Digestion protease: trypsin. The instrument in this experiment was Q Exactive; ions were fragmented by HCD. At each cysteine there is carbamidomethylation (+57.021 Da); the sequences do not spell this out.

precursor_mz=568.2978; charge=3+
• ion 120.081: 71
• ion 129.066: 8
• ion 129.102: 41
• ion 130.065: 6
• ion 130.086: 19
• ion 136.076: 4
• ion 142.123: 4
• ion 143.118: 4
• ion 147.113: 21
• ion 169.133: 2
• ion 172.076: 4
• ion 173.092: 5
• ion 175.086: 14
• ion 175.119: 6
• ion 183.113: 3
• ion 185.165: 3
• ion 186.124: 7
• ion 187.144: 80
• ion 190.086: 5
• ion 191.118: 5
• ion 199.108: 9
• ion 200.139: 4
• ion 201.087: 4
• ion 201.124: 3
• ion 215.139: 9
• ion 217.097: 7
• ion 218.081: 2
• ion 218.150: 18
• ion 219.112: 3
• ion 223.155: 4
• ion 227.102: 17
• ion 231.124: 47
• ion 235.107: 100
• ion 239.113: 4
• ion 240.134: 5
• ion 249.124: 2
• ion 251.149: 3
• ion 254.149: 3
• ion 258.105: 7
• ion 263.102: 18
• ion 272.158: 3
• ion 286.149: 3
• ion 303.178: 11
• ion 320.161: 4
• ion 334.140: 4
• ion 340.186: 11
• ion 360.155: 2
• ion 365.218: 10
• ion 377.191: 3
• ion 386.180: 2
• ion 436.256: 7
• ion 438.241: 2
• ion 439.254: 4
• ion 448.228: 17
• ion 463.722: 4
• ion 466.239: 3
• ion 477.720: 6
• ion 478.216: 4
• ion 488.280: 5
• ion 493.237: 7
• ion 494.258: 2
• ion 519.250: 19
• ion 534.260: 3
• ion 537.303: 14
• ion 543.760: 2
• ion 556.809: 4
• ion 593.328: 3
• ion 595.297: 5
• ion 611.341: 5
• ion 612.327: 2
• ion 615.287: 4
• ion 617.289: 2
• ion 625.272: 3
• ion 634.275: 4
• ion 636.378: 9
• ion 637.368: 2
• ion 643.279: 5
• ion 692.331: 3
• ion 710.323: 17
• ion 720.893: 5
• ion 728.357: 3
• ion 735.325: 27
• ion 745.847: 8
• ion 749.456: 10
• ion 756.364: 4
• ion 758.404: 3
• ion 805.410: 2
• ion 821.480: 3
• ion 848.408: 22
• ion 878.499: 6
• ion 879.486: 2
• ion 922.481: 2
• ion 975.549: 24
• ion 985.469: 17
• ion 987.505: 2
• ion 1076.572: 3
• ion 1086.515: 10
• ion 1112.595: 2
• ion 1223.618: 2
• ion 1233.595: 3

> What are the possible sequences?
DFAEKHPEIVTAFAK [99%]

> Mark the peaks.
235.107 [a2], 120.081 [imm. F], 129.102 [y1-H2O], 975.549 [y9], 147.113 [y1], 130.086 [y1-NH3], 218.150 [y2], 263.102 [b2], 710.323 [b6-H2O], 537.303 [y5], 340.186 [int(PEI)], 365.218 [y3], 749.456 [y7], 436.256 [y4], 878.499 [y8], 477.720 [b8^2], 611.341 [int(PEIVTA)], 720.893 [y13^2], 488.280 [y9^2], 439.254 [int(PEIV)], 556.809 [y10^2], 200.139 [y2-H2O], 334.140 [b3], 320.161 [int(TAF)], 534.260 [b9^2], 201.124 [y2-NH3], 466.239 [int(AEKH)], 272.158 [int(VTA)], 254.149 [int(VTA-H2O)], 183.113 [y3^2]